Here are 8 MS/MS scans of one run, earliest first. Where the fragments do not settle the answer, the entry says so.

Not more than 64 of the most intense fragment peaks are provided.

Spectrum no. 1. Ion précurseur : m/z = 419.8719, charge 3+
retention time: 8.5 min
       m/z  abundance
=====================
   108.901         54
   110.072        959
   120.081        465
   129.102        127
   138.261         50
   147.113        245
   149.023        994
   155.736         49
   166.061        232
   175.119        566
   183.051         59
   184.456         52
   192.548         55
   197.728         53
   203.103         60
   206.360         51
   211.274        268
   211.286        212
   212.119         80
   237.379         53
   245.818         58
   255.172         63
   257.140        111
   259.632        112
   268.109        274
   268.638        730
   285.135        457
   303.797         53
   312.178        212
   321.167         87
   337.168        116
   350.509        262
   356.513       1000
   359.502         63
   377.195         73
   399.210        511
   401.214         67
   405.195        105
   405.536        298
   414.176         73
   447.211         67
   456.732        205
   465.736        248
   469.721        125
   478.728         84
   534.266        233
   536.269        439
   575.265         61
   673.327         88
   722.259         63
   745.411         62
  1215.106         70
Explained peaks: {"110.07": "Imm-H", "120.08": "Imm-F", "175.12": "y1", "259.63": "y4-H2O++", "268.64": "y4++", "312.18": "y2", "337.17": "y5++", "356.51": "y8+++", "399.21": "y3", "401.21": "y6++", "456.73": "y7-H2O++", "465.74": "y7++", "534.27": "y8++", "536.27": "y4", "673.33": "y5"}
Candidate sequences:
1. [+43.0058]-FHEKHHSHR - 99%
Theoretical neutral mass: 1256.5911 Da; Matched intensity: 53%; Neutral mass: 1256.594 Da

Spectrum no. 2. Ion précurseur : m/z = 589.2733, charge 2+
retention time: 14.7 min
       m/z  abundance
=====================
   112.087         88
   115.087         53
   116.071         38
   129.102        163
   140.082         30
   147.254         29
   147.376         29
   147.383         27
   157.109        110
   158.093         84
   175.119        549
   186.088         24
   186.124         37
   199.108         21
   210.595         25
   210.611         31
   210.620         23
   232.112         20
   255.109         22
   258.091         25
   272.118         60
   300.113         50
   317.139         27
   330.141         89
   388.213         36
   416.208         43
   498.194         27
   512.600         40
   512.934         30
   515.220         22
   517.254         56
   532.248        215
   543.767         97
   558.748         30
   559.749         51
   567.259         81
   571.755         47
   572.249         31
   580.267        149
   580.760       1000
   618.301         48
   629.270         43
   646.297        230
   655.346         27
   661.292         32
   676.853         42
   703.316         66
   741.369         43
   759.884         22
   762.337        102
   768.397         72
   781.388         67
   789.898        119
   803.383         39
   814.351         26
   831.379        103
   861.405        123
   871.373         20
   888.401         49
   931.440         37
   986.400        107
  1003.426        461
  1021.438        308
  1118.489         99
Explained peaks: {"112.09": "Imm-R-NH3", "157.11": "y1-H2O", "158.09": "y1-NH3", "175.12": "y1", "186.09": "int GQ", "300.11": "b2-NH3", "317.14": "b2", "330.14": "y3-NH3", "388.21": "a3", "416.21": "b3", "515.22": "y5-NH3", "517.25": "b4", "532.25": "y5", "580.27": "prec-H2O++", "580.76": "prec-NH3++", "618.30": "a5", "629.27": "b5-NH3", "646.30": "b5", "661.29": "y6", "703.32": "b6", "762.34": "y7", "803.38": "a7", "814.35": "b7-NH3", "831.38": "b7", "861.41": "y8", "871.37": "b8-NH3", "888.40": "b8", "986.40": "b9-NH3", "1003.43": "b9", "1021.44": "y9"}
Candidate sequences:
1. RC[+57.0215]VTEGQGDR - 99%
Theoretical neutral mass: 1176.5306 Da; Matched intensity: 73%; Species: Homo sapiens; Neutral mass: 1176.532 Da

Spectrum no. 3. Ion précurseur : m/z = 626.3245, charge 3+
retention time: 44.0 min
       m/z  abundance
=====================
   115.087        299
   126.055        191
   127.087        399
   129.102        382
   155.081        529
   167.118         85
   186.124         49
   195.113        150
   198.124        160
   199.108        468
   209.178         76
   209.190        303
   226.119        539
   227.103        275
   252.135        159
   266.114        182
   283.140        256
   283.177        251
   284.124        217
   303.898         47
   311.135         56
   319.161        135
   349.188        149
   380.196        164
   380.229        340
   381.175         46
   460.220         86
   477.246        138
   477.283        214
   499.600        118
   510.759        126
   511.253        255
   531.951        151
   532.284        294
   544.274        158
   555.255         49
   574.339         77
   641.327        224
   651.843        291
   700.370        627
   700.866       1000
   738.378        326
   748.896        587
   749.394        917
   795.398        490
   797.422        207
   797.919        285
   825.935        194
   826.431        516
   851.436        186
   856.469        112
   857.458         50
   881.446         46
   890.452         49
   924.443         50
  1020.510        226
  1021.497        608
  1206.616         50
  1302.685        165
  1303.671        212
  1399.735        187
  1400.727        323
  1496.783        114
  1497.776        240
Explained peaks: {"127.09": "int GP-CO", "129.10": "y1-H2O", "155.08": "int GP", "167.12": "int PP-CO", "186.12": "int GK", "195.11": "int PP", "198.12": "a2", "199.11": "int PQ[+0.9840]-CO", "226.12": "b2", "227.10": "int PQ[+0.9840]", "252.14": "int GPP", "266.11": "b3-NH3", "283.14": "b3", "283.18": "int PGK", "284.12": "int PQ[+0.9840]G", "319.16": "y3", "349.19": "int GPPP", "380.20": "b4", "380.23": "int PPGK", "381.18": "int PQ[+0.9840]GP", "460.22": "b5-NH3", "477.25": "b5", "477.28": "int PPPGK", "511.25": "y10++", "532.28": "y16+++", "544.27": "y5", "574.34": "int PPPPGK", "641.33": "y6", "700.87": "y14++", "738.38": "y7", "749.39": "y15++", "795.40": "y8", "797.92": "y16++", "826.43": "y17++", "856.47": "b9", "881.45": "y18-H2O++", "890.45": "y18++", "924.44": "y9", "1021.50": "y10", "1206.62": "y12", "1303.67": "y13", "1400.73": "y14", "1497.78": "y15"}
Candidate sequences:
1. PQGPPPPGKPQ[+0.9840]GPPPQGDK - 99%
Theoretical neutral mass: 1875.9479 Da; Matched intensity: 73%; Neutral mass: 1875.952 Da

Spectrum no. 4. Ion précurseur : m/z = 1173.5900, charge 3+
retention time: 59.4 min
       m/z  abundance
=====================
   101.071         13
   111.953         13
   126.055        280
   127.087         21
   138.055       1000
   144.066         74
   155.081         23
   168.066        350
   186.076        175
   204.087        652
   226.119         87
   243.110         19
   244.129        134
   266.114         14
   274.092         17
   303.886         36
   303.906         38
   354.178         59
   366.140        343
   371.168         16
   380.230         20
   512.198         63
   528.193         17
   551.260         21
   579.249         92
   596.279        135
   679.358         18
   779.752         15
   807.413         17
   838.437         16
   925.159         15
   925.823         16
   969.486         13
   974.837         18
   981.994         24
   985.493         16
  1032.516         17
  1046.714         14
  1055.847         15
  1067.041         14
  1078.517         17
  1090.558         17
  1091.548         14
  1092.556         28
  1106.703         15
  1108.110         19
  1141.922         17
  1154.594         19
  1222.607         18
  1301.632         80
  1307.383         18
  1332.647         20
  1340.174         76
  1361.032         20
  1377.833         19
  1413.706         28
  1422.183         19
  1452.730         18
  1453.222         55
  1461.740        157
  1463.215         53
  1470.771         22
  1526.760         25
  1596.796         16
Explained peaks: {"101.07": "Imm-Q", "596.28": "b5-NH3", "807.41": "b13-NH3++", "969.49": "y8", "1067.04": "y18++", "1340.17": "b22-H2O++", "1461.74": "y12"}
Candidate sequences:
1. [+43.0058]-QVVWGREFQGRPFN[+0.9840]SKPELLHFQDFDIGK - 30%
2. [+43.0058]-QVVWGREFQGRPFNSKPELLHFQ[+0.9840]DFDIGK - 15%
3. [+43.0058]-QVVWGREFQ[+0.9840]GRPFNSKPELLHFQDFDIGK - 5%
4. [+43.0058]-QVVWGREFQGRPFNSKPELLHFQDFDIGK as its M+1 isotope - 5%
Neutral mass: 3517.748 Da

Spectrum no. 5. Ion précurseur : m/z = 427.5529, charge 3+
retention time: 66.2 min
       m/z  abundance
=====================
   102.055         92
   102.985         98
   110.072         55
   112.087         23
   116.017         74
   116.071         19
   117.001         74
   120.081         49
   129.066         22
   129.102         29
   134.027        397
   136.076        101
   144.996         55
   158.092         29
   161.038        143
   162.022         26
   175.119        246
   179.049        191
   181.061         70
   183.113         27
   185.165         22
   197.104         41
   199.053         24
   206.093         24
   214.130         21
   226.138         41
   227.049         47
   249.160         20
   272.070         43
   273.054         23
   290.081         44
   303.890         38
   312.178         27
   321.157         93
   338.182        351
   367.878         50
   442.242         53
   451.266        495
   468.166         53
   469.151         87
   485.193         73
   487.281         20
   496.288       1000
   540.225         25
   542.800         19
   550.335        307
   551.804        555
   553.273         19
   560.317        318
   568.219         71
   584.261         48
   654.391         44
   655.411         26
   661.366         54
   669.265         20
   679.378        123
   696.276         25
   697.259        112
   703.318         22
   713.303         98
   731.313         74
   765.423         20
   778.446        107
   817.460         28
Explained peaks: {"102.06": "Imm-E", "112.09": "Imm-R-NH3", "136.08": "Imm-Y", "158.09": "y1-NH3", "175.12": "y1", "214.13": "int GR", "226.14": "y3++", "272.07": "b2-H2O", "273.05": "b2-NH3", "290.08": "b2", "321.16": "y2-NH3", "338.18": "y2", "442.24": "int Q[+0.9840]GRV", "451.27": "y3", "485.19": "b4-H2O", "487.28": "y8-H2O++", "496.29": "y8++", "550.34": "y4", "551.80": "y9-H2O++", "584.26": "b5-H2O", "661.37": "y5-H2O", "679.38": "y5", "703.32": "a6", "713.30": "b6-H2O", "731.31": "b6", "778.45": "y6"}
Candidate sequences:
1. C[+57.0215]Q[+0.9840]GRVEVLYR - 95%
Theoretical neutral mass: 1279.6343 Da; Matched intensity: 62%; Species: Homo sapiens; Neutral mass: 1279.637 Da

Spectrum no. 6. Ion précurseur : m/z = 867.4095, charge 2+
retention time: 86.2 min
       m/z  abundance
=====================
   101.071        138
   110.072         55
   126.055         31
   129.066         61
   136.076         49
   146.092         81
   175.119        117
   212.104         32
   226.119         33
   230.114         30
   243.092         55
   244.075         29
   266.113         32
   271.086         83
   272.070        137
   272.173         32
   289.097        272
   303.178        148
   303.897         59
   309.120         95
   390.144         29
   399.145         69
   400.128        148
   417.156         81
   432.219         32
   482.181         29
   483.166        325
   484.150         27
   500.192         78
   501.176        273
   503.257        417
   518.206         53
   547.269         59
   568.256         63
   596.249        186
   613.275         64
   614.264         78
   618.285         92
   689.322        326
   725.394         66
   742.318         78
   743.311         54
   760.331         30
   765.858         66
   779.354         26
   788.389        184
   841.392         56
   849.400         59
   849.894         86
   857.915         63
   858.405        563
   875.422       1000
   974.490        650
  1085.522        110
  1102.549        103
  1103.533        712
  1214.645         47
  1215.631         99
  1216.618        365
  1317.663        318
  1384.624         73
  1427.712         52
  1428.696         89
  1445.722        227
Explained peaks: {"101.07": "a1", "175.12": "y1", "212.10": "int QT-H2O", "230.11": "int QT", "271.09": "b2-H2O", "272.07": "b2-NH3", "289.10": "b2", "303.18": "y2", "390.14": "int C[+57.0215]QT", "399.15": "b3-H2O", "400.13": "b3-NH3", "417.16": "b3", "432.22": "y3", "500.19": "b4-H2O", "501.18": "b4-NH3", "503.26": "y4", "518.21": "b4", "613.28": "b5-H2O", "614.26": "b5-NH3", "618.29": "y5", "689.32": "y6", "742.32": "b6-H2O", "760.33": "b6", "788.39": "y7", "841.39": "b7-H2O", "858.41": "prec-H2O++", "875.42": "y8", "974.49": "y9", "1085.52": "y10-H2O", "1103.53": "y10", "1216.62": "y11", "1317.66": "y12", "1427.71": "y13-H2O", "1428.70": "y13-NH3", "1445.72": "y13"}
Candidate sequences:
1. QC[+57.0215]QTLQ[+0.9840]VSVADAEQR - 99%
Theoretical neutral mass: 1732.8050 Da; Matched intensity: 78%; Species: Homo sapiens; Neutral mass: 1732.804 Da

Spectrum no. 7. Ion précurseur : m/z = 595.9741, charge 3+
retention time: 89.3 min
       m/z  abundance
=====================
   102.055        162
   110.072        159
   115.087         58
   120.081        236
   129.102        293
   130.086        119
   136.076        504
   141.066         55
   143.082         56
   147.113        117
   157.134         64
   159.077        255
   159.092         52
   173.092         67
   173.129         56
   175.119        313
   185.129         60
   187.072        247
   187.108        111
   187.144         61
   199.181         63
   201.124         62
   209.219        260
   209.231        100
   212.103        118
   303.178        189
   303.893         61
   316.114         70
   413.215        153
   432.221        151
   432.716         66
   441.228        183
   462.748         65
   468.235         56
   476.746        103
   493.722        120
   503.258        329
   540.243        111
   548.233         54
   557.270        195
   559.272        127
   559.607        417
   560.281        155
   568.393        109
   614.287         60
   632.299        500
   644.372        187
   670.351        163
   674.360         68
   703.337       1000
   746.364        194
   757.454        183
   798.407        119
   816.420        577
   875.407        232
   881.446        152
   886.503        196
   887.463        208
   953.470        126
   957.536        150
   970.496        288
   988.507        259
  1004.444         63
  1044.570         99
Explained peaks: {"102.06": "Imm-E", "120.08": "b2-H2O++", "157.13": "int AI-CO", "159.08": "int N[+0.9840]A-CO", "173.09": "int TA", "175.12": "y1", "185.13": "int AI", "187.07": "int N[+0.9840]A", "303.18": "y2", "432.22": "y3", "441.23": "b8-H2O++", "476.75": "b9-H2O++", "503.26": "y4", "540.24": "b5-NH3", "557.27": "b5", "614.29": "y5-H2O", "632.30": "y5", "670.35": "b6", "703.34": "y6", "798.41": "b7", "816.42": "y7", "881.45": "b8-H2O", "887.46": "y8", "953.47": "b9-NH3", "970.50": "b9", "988.51": "y9"}
Candidate sequences:
1. KQN[+0.9840]ANLQTAIAEAEQR - 40%
2. KQ[+0.9840]NANLQTAIAEAEQR - 30%
3. KQNAN[+0.9840]LQTAIAEAEQR - 30%
Species: Homo sapiens; Neutral mass: 1784.900 Da

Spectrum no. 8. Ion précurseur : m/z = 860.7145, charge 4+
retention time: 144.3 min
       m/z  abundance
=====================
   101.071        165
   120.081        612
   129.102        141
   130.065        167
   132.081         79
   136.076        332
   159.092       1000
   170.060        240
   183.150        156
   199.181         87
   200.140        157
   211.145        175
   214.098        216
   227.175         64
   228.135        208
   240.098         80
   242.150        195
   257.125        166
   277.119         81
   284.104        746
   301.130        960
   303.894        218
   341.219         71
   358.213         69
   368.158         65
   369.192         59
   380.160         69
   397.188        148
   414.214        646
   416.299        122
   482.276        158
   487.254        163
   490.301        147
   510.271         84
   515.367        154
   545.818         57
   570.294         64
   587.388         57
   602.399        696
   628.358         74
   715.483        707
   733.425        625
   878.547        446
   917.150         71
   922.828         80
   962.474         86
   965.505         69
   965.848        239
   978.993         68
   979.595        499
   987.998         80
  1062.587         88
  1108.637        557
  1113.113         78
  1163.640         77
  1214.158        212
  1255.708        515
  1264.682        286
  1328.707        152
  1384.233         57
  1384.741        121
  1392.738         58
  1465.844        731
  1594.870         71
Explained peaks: {"101.07": "Imm-Q", "120.08": "Imm-F", "129.10": "y1-H2O", "136.08": "Imm-Y", "159.09": "Imm-W", "183.15": "int PL-CO", "199.18": "int LL-CO", "200.14": "y3-NH3++", "211.15": "int PL", "227.18": "int LL", "228.14": "int NL", "242.15": "int LQ", "257.13": "int QQ", "277.12": "int FE", "284.10": "b2-NH3", "301.13": "b2", "341.22": "int NLL", "358.21": "int PLF", "397.19": "b3-NH3", "414.21": "b3", "416.30": "y3", "487.25": "int EPLF", "490.30": "y8++", "510.27": "b4-NH3", "515.37": "y4", "545.82": "y9-H2O++", "602.40": "y5", "628.36": "y10++", "715.48": "y6", "733.43": "y12++", "878.55": "y7", "978.99": "b17-NH3++", "979.60": "y8", "1062.59": "y18++", "1108.64": "y9", "1113.11": "y19++", "1163.64": "y20++", "1214.16": "y21++", "1255.71": "y10", "1264.68": "y22++", "1328.71": "y23++", "1384.23": "y24-NH3++", "1384.74": "y24-NH3++ iso1", "1392.74": "y24++", "1465.84": "y12"}
Candidate sequences:
1. WNLLQQQTTTTSSKNLEPLFETYLSVLRK as its M+1 isotope - 90%
Theoretical neutral mass: 3437.8195 Da; Matched intensity: 86%; Species: Homo sapiens; Neutral mass: 3438.829 Da (M+1 peak)

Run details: Sample from Homo sapiens. The protein sample was treated with trypsin for digestion. Which fragmentation method? HCD.